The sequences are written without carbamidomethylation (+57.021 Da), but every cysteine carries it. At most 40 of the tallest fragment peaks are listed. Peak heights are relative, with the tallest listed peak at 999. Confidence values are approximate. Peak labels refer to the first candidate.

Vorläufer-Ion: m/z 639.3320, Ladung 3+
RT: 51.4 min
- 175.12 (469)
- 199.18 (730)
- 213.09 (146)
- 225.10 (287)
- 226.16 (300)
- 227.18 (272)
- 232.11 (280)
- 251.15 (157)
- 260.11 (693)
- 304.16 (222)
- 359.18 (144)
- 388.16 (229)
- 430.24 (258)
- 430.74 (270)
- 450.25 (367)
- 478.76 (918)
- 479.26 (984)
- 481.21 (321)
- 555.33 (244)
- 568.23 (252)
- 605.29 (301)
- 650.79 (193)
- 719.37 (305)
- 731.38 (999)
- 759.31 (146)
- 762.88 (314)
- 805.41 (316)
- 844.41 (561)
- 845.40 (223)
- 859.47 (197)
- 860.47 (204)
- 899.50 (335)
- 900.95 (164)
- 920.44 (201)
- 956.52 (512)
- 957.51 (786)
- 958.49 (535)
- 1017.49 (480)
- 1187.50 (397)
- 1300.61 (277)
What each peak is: y1 = 175.12, y2 = 304.16, y5 = 605.29, y7 = 805.41, y8 = 920.44, y9 = 1017.49, b5 = 555.33, b8 = 899.50, b8^2 = 450.25, prec^2 = 958.49
Proposed sequence: RLGIDKTDPDSLTAEER
Certainty: very likely
Modified residues: none | Molecular formula: C79H134N24O31 | Theoretical neutral mass: 1914.9647 Da | Error: +4.9 ppm | Share of listed intensity explained: 23% | Bonds covered: 7 of 16 | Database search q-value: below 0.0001 | Neutral mass: 1914.974 Da

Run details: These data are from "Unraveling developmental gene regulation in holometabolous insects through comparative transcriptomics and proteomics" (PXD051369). Sample from Bombyx mori. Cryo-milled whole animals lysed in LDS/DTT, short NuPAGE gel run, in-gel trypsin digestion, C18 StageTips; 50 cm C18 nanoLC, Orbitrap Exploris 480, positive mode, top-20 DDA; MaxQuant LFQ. Sample conditions: material: whole animal; time: pupa, day 3 post-pupation; stage: pupa. Protein digestion was performed with trypsin. Precursors were fragmented using HCD; instrument: Orbitrap Exploris 480.